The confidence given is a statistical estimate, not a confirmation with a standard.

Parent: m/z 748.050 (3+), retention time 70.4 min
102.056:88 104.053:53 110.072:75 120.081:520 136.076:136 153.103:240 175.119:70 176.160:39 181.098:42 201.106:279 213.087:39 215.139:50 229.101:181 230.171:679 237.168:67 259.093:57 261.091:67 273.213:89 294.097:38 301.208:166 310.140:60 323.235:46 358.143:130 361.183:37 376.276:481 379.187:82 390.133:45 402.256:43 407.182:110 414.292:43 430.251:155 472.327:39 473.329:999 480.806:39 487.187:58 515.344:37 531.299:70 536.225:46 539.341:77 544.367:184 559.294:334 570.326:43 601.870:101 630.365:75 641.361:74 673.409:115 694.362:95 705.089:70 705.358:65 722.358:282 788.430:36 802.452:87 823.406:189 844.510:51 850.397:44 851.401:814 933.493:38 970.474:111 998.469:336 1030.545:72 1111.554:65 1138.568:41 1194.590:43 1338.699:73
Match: [TMT6plex]-AEEYEFLTPMEEAPK[TMT6plex]
ID confidence: confident
Runners-up: none close
Modifications: a TMT 6/10/11-plex tag on the N-terminus and a TMT 6/10/11-plex tag on K15 | Chemical formula: C96[13C]8H158N18[15N]2O32S | Calculated monoisotopic mass: 2241.1281 Da | Share of listed intensity explained: 80% | Bond coverage: 14 of 14 | Protein match: Rho GDP-dissociation inhibitor 1 (Arhgdia, Q99PT1) | Measured neutral mass: 2241.128 Da | Residues whose order the peaks leave open: none
Peaks accounted for: imm(E) = 102.056, imm(M) = 104.053, imm(F) = 120.081, imm(Y) = 136.076, PM-CO internal = 201.106, LT internal = 215.139, PM internal = 229.101, whole tag = 230.171, y2^2 = 237.168, EE internal = 259.093, ME internal = 261.091, a1 = 273.213, b1 = 301.208, PME internal = 358.143, y1 = 376.276, MEE internal = 390.133, a2 = 402.256, b2 = 430.251, y2 = 473.329, PMEE internal = 487.187, a3 = 531.299, y3 = 544.367, b3 = 559.294, y4 = 673.409, a4 = 694.362, b4 = 722.358, y5 = 802.452, a5 = 823.406, b5 = 851.401, y6 = 933.493, a6 = 970.474, b6 = 998.469, y7 = 1030.545, b7 = 1111.554, b8-H2O = 1194.590

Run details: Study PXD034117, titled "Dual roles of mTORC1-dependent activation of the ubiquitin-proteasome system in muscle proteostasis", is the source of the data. The origin of the sample is Mus musculus. The sample: material: skeletal muscle. Digest: trypsin. Instrument | Q Exactive HF.